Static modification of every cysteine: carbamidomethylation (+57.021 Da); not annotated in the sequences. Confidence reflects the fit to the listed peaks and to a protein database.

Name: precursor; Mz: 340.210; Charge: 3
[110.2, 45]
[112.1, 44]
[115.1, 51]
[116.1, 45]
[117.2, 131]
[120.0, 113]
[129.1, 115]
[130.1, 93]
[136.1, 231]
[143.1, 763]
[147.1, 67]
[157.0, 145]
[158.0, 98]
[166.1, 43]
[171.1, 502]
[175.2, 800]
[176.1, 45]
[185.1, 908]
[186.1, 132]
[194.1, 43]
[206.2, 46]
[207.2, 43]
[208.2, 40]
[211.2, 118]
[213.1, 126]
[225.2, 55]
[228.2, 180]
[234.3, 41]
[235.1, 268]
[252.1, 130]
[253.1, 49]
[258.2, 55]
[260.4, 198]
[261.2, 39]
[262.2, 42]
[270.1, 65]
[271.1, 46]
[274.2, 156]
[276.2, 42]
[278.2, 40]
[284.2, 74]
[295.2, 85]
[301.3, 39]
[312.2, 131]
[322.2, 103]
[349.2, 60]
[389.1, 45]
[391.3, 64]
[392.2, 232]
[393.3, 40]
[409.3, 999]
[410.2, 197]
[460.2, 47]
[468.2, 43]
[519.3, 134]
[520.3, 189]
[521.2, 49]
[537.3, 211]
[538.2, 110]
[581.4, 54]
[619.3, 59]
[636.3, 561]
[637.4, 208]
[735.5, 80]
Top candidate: VIAVVQPHR (confident)
Mods: none; Molecular formula: C46H79N15O11; Theoretical neutral mass: 1017.6083 Da; Bond coverage: 7 of 8; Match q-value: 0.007; Residues whose order the peaks leave open: I2-A3
Annotation: 409.3: y3; 185.1: a2; 175.2: y1; 636.3: y5; 392.2: y3-NH3; 537.3: y4; 637.4: y5 isotope; 410.2: y3 isotope; 520.3: y4-NH3; 312.2: y2; 213.1: b2 or y5+++; 295.2: y2-NH3; 735.5: y6; 284.2: b3; 391.3: y3-H2O; 619.3: y5-NH3; 521.2: y4-NH3 isotope; 460.2: y8++; 110.2: Imm-H; 393.3: y3-NH3 isotope

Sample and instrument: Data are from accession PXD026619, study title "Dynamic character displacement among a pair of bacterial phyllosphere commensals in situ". The study's record names Rhizobium sp. Leaf68 and Sphingomonas sp. Leaf257. The protease used was trypsin. MS2 spectra: HCD, acquired on Orbitrap Fusion. The fragment scans are low resolution (about ±0.5 m/z).